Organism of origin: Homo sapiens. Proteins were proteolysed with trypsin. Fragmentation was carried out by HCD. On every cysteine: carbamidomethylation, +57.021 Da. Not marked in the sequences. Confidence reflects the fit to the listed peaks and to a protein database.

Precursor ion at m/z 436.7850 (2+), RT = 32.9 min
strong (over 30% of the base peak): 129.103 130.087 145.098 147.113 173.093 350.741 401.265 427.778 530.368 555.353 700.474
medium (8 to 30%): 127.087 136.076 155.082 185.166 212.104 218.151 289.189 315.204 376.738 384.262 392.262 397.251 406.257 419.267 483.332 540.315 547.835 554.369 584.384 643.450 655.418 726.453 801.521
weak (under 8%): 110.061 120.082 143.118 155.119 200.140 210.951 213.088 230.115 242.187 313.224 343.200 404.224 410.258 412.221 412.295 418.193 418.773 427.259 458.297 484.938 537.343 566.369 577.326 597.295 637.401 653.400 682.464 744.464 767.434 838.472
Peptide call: ATGLKLAAK (0.99)
Formula: C39H73N11O11
Intensity explained: 70%
Cleavages seen: 7 of 8
Neutral mass: 871.555 Da
Explained peaks: 147.11 is y1 +K | 218.15 is y2 +A | 289.19 is y3 +A | 530.37 is y5 +KL | 643.45 is y6 +L | 700.47 is y7 +G | 350.74 is y7 2+ | 801.52 is y8 +T | 401.27 is y8 2+ | 173.09 is b2 +AT | 230.12 is b3 +G | 343.20 is b4 +L | 584.38 is b6 +KL | 655.42 is b7 +A | 726.45 is b8 +A | 129.10 is y1-H2O | 130.09 is y1-NH3 | 200.14 is y2-H2O | 384.26 is y4-H2O | 392.26 is y8-H2O 2+ | 155.08 is b2-H2O | 212.10 is b3-H2O | 566.37 is b6-H2O | 637.40 is b7-H2O | 145.10 is a2 | 315.20 is a4 | 427.78 is precursor-H2O 2+ | 242.19 is internal LK | 313.22 is internal KLA | 412.30 is internal GLKL